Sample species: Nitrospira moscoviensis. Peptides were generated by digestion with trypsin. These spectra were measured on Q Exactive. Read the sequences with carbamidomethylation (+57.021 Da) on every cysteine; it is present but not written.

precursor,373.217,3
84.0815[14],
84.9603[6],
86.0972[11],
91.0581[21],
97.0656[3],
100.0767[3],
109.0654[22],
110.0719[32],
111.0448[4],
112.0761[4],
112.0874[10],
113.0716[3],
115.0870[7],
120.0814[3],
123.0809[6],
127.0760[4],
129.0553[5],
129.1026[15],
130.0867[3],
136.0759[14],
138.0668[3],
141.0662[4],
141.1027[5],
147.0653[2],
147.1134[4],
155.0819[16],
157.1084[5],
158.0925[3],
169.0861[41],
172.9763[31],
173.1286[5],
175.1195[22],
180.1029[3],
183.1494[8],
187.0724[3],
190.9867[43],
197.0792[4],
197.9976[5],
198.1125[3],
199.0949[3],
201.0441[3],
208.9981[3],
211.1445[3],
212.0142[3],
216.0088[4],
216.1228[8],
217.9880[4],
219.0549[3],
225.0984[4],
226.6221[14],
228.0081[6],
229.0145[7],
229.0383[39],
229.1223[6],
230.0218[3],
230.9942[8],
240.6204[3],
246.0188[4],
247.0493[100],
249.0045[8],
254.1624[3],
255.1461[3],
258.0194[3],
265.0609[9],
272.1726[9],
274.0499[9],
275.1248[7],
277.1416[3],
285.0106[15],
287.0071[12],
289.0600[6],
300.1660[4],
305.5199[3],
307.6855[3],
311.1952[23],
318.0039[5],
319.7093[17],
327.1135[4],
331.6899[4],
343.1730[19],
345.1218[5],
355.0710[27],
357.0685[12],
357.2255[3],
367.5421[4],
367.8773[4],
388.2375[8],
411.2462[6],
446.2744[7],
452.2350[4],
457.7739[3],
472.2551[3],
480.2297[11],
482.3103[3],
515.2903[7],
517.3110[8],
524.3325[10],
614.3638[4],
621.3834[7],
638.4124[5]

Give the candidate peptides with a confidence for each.
ADRHPLRPR
Confidence in the match: 0.98

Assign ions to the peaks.
175.1195 y1 +R, 272.1726 y2 +P, 638.4124 y5 +PLR, 319.7093 y5++, 388.2375 y6++ +H, 187.0724 b2 +AD, 343.1730 b3 +R, 480.2297 b4 +H, 240.6204 b4++, 157.1084 y1-H2O, 158.0925 y1-NH3, 254.1624 y2-H2O, 255.1461 y2-NH3, 411.2462 y3-NH3, 524.3325 y4-NH3, 621.3834 y5-NH3, 311.1952 y5-NH3++, 457.7739 y7-NH3++, 515.2903 y8-NH3++, 452.2350 a4, 367.5421 p-NH3+++, 86.0972 L/I immonium, 110.0719 H immonium, 112.0874 R-NH3 immonium, 367.8773 p-NH3+++ isotope

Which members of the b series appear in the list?
b2, b3 and b4.

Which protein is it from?
1,4-alpha-glucan branching enzyme GlgB (glgB, A0A0K2GH17), residues 73 to 81.

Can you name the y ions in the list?
y1, y2, y5 and y6.

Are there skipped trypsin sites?
Count: 1. Location: after R3.